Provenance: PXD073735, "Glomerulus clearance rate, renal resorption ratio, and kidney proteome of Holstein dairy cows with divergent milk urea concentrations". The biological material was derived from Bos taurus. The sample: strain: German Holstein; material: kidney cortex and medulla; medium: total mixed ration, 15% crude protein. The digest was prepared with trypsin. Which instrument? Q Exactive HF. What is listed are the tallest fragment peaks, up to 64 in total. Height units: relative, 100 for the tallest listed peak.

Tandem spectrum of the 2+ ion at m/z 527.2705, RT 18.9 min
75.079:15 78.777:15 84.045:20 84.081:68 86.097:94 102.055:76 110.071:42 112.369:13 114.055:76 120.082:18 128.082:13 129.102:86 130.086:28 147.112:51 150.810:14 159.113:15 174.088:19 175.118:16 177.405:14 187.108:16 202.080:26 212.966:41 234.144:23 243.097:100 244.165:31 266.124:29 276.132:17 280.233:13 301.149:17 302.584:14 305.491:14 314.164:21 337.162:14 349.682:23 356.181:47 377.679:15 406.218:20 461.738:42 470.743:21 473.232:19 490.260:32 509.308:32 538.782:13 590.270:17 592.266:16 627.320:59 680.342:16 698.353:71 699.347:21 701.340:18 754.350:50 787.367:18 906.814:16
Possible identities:
1. (ac)-AELAHQQSK | 0.99
Modified residues: acetylation on the N-terminus
Theoretical neutral mass: 1052.5251 Da
Explained intensity: 66%
Backbone bonds with an ion: 7 of 8
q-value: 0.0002
Protein: m7GpppX diphosphatase (DCPS, Q8MJJ7)
Residues: 2-10
Taxon: Bos taurus
Measured neutral mass: 1052.526 Da
Order not fixed by the main ion series: none
What each peak is:
- 147.11: y(1)
- 234.14: y(2)
- 490.26: y(4)
- 627.32: y(5)
- 314.16: y(5)^2
- 698.35: y(6)
- 349.68: y(6)^2
- 406.22: y(7)^2
- 470.74: y(8)^2
- 114.06: b(1)
- 243.10: b(2)
- 356.18: b(3)
- 129.10: y(1)-H2O
- 130.09: y(1)-NH3
- 473.23: y(4)-NH3
- 680.34: y(6)-H2O
- 461.74: y(8)-H2O^2
- 266.12: int. HQ
- 337.16: int. AHQ
- 84.05: immonium E-H2O
- 84.08: immonium K-NH3
- 86.10: immonium L/I
- 102.06: immonium E
- 110.07: immonium H